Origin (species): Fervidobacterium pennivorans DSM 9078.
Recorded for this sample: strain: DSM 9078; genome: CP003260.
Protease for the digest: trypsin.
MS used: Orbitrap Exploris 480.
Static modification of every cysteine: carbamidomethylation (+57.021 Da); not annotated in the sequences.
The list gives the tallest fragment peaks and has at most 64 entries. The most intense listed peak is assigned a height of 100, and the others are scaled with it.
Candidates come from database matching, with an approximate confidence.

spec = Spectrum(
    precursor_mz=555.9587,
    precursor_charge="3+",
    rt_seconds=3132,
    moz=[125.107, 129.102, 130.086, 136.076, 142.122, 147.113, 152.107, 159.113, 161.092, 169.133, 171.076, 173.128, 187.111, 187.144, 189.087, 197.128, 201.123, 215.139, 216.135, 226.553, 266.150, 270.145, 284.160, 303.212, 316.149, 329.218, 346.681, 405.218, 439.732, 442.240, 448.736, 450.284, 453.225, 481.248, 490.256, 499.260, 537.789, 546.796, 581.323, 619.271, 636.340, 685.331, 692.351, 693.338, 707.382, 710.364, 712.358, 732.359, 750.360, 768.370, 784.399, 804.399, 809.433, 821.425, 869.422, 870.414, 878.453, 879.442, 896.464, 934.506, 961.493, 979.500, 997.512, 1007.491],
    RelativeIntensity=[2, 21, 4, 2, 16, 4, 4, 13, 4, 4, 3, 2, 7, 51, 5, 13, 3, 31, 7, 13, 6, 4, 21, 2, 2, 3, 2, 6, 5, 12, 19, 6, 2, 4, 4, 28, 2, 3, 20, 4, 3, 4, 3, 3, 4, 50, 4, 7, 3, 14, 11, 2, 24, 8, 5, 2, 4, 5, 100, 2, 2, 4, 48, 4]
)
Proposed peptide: KVM(+15.99)EDILNAFREGK (90%)
Precursor mass error: -0.8 ppm
Protein match: (E)-4-hydroxy-3-methyl-but-2-enyl pyrophosphate reductase (Ferpe_1885, H9UEJ1)
Order not shown by the fragments: K1-D5, F10-G13
Peak annotations:
y1-H2O	129.102
y7	821.425
y2-NH3	187.111
b6	732.359
y1	147.113
b5	619.271
y6	707.382
y1-NH3	130.086
y5	636.340
y3-NH3	316.149
y8	934.506
y7-NH3	804.399